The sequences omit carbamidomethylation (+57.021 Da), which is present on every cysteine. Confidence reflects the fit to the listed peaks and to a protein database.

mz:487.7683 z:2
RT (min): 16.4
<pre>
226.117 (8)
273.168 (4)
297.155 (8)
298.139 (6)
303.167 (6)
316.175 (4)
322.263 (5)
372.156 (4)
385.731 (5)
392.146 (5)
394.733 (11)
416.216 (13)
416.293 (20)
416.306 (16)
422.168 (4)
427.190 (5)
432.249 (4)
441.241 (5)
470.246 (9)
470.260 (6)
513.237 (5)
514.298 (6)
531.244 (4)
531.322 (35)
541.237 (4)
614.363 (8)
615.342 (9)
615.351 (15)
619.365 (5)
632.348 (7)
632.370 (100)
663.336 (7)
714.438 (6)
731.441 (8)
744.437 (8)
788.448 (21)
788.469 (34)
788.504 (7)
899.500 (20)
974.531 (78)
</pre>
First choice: GEGVTDKIR
Posterior probability: 99%
PTMs: none
Elemental formula: C40H71N13O15
Calculated monoisotopic mass: 973.5193 Da
Cleavages seen: 5 of 8
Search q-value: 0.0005
Protein: Phosphonates-binding protein (CCNA_00367, A0A0H3C4D8)
Stretches of unproven order: G1-E2, K7-R9
What each peak is: 632.370 y5; 531.322 y4; 788.469 y7; 416.293 y3; 899.500 y8-H2O; 394.733 y7^2+; 615.342 y5-NH3; 731.441 y6; 614.363 y5-H2O; 514.298 y4-NH3; 385.731 y7-H2O^2+

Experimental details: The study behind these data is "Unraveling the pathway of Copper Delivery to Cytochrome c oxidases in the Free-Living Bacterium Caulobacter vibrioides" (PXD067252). Sample from Caulobacter vibrioides NA1000. Digested with trypsin. Acquisition instrument: timsTOF Pro.